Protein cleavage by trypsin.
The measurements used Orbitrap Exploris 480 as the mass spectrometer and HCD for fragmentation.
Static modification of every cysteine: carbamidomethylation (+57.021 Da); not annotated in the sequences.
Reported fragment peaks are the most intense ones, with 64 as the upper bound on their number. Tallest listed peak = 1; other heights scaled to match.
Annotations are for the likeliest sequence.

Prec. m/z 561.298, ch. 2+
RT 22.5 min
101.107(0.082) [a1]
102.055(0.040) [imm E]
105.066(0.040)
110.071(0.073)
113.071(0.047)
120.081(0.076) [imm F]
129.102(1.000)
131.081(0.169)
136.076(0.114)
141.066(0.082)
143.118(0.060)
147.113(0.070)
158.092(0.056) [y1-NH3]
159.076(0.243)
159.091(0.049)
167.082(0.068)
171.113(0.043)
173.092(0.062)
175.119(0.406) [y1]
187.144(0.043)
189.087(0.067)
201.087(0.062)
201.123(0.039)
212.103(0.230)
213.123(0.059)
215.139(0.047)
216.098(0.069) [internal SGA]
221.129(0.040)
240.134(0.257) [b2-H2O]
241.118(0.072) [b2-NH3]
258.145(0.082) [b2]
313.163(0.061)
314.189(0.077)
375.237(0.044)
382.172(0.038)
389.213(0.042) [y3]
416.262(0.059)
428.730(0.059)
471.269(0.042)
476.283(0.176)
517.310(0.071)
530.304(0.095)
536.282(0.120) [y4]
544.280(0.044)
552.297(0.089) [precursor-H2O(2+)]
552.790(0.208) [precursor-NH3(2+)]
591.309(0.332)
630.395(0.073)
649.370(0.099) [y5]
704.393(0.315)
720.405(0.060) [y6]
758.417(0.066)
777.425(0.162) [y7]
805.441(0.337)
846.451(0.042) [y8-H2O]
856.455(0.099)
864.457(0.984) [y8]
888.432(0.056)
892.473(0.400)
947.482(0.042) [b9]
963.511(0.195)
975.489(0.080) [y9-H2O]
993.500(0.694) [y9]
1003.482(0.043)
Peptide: KESGALFVDR [99%]
Mods: none | Molecular formula: C49H80N14O16 | Share of listed intensity explained: 41% | Cleavages seen: 8 of 9 | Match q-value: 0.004 | Termini: one end was not made by the enzyme | Order not shown by the fragments: V8-D9